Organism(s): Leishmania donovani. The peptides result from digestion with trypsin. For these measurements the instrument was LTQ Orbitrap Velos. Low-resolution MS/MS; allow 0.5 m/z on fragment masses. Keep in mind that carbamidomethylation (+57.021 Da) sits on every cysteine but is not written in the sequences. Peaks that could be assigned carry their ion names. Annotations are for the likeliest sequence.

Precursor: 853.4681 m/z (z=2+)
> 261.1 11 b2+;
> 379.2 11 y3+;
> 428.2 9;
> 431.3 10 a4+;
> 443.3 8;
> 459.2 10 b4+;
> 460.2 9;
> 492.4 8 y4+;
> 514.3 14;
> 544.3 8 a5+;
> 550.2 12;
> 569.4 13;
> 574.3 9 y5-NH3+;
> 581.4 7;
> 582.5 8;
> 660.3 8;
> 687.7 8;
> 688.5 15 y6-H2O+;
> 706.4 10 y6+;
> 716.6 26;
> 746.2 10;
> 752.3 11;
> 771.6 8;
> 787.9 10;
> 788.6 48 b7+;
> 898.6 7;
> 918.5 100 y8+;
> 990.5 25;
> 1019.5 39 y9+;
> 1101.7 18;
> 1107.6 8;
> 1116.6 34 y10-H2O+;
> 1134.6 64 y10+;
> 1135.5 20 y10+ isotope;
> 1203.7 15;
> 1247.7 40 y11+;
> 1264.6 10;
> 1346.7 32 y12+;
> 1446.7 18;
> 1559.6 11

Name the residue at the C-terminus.
That is arginine (R).

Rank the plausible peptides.
IFVVLDTPDDVLFGR
Confidence: 99%

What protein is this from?
Adenylate kinase family protein (CGC20_22200, A0A504YAJ5), residues 219 to 233 (not unique: other genes encoding it, 1).

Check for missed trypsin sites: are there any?
Missed cleavages: none.

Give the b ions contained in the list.
b2, b4 and b7.